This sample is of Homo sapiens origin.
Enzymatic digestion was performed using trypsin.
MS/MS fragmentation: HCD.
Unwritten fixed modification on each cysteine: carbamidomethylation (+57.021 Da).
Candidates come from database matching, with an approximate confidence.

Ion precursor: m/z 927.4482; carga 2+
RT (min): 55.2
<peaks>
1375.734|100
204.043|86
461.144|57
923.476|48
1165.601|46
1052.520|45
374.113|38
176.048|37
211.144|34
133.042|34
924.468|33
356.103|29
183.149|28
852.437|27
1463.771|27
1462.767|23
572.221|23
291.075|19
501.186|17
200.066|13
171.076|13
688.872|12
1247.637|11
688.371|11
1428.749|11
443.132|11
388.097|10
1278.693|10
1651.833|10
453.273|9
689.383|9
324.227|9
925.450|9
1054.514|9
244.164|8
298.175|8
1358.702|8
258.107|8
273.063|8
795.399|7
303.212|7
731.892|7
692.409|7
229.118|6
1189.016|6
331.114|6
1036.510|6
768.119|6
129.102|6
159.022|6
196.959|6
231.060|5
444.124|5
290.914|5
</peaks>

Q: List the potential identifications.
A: (+43.01)-CSTSPLLEACEFLRK
ID confidence: 99%
Also possible: -

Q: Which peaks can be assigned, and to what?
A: 129.102 y1-H2O+, 133.042 immonium C(cam), 176.048 a1+, 183.149 PL-CO internal, 204.043 b1+, 211.144 PL internal, 273.063 b2-H2O+, 291.075 b2+, 298.175 SPL internal, 303.212 y2+, 324.227 PLL internal, 374.113 b3-H2O+, 453.273 PLLE internal, 461.144 b4-H2O+, 688.371 y11++, 688.872 y11++ isotope, 692.409 y5+, 731.892 y12++, 852.437 y6+, 923.476 y7+, 1052.520 y8+, 1165.601 y9+, 1278.693 y10+, 1358.702 y11-NH3+, 1375.734 y11+, 1462.767 y12+, 1463.771 y12+ isotope

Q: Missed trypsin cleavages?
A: 1, after R14.

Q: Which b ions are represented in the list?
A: b1 and b2.